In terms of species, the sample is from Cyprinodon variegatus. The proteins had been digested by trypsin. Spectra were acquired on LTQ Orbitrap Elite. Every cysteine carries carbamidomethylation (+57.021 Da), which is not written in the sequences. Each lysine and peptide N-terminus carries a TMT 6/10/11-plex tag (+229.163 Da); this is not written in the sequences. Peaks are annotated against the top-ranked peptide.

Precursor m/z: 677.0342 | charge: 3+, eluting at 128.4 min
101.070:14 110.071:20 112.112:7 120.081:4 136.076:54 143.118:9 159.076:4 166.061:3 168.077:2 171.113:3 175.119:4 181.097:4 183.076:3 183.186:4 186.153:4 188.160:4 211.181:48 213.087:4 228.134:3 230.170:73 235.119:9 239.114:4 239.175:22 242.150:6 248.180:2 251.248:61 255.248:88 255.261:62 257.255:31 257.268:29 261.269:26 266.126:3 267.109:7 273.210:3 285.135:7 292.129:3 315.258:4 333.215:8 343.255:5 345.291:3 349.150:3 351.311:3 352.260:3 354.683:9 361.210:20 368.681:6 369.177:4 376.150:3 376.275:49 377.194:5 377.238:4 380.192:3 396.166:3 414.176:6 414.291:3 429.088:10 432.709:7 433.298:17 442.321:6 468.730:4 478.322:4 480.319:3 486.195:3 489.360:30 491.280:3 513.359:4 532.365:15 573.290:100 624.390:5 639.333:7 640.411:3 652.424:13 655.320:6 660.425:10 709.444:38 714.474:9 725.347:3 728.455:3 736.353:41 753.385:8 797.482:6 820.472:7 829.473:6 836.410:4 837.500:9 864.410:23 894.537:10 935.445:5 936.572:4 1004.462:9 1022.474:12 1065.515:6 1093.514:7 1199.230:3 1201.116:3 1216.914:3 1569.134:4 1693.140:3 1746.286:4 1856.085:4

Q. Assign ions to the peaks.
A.
| m/z | ion |
|---|---|
| 573.290 | b3 |
| 230.170 | intact tag |
| 136.076 | immonium Y |
| 376.275 | y1 |
| 736.353 | b4 |
| 709.444 | y4 |
| 489.360 | y2 |
| 864.410 | b5 |
| 361.210 | b1 |
| 101.070 | immonium Q |
| 652.424 | y3 |
| 1022.474 | b7 |
| 837.500 | y5 |
| 1004.462 | b7-H2O |
| 333.215 | a1 |
| 820.472 | y5-NH3 |
| 1093.514 | b8 |
| 935.445 | b6 |
| 936.572 | y6 |
| 376.150 | internal PDY |
| 349.150 | internal QGY |

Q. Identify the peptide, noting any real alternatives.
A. MPDYQASAVQGYLK
Confidence in the match: 0.99
Alternative assignments: nothing close

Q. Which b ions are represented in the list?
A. b1, b3, b4, b5, b6, b7 and b8.

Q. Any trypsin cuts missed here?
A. Missed cleavages: none.